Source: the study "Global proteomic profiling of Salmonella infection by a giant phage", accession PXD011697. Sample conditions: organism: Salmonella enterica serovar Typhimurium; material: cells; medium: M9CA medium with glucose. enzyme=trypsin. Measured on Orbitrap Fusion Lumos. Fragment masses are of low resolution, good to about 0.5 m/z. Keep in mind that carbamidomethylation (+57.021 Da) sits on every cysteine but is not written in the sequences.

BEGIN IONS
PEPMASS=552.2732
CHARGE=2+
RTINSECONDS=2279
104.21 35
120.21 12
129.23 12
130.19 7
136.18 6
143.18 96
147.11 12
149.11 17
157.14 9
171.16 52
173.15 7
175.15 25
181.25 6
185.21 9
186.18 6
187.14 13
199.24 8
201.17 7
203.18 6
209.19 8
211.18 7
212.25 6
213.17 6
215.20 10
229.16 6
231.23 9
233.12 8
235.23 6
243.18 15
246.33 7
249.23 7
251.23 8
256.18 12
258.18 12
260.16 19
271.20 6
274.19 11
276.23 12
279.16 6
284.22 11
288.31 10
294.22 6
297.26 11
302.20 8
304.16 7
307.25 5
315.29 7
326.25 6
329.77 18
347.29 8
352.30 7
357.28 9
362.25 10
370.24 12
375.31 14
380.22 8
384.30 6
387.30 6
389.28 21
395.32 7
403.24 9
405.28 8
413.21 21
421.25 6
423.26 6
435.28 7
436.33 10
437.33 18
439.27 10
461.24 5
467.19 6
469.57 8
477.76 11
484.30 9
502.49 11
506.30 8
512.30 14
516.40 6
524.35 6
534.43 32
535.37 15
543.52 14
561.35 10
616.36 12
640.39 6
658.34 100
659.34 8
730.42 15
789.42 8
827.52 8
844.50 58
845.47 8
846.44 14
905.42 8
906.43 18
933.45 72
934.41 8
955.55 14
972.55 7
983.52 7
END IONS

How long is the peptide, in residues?
It contains 11 residues.

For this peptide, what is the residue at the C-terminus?
K = lysine.

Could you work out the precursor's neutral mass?
Mass (neutral) 1102.532 Da, computed as (m/z − 1.00728) × 2.

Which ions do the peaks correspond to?
147.11 → y1 +K
246.33 → y2 +V
375.31 → y3 +E
561.35 → y5 +GE
658.34 → y6 +P
329.77 → y6²⁺
789.42 → y7 +M
395.32 → y7²⁺
846.44 → y8 +G
933.45 → y9 +S
171.16 → b2 +AV
258.18 → b3 +S
315.29 → b4 +G
129.23 → y1-H2O
229.16 → y2-NH3
357.28 → y3-H2O
640.39 → y6-H2O
297.26 → b4-H2O
143.18 → a2
543.52 → precursor-H2O²⁺
104.21 → immonium M
659.34 → y6 iso1
934.41 → y9 iso1

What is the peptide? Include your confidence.
1. AVSGMPGEEVK [near certain, 99%]

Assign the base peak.
That peak, m/z 658.34, is y6: the last 6 residues (PGEEVK), charge 1+.